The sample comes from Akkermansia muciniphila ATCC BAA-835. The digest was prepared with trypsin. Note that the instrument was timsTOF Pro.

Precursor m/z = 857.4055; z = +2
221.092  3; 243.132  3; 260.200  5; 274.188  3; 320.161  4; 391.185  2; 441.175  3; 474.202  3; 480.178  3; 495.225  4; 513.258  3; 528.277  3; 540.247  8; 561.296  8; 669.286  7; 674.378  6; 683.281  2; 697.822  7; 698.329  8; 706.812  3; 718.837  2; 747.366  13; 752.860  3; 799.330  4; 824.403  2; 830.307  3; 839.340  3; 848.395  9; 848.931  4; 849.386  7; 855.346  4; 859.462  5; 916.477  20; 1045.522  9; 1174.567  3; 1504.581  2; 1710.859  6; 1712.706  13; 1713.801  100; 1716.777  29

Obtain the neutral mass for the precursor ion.
Evaluating 2 × (m/z − 1.00728) gives 1712.796 Da.

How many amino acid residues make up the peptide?
16 residues long.

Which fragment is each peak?
y_2 (274.188); y_5 (561.296); y_6 (674.378); y_8 (859.462); y_9 (916.477); y_10 (1045.522); y_11 (1174.567); y_13(2+) (697.822); y_14(2+) (747.366); b_2 (221.092); b_3 (320.161); b_5 (540.247); b_6 (669.286); b_8 (855.346); precursor-18(2+) (848.395); precursor (1713.801); y_13(2+) isotope (698.329)

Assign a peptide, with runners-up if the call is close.
GYVGYEEGGQLSEAVR [99%]

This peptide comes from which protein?
Chaperone protein ClpB (clpB, B2UQD4), residues 655 to 670.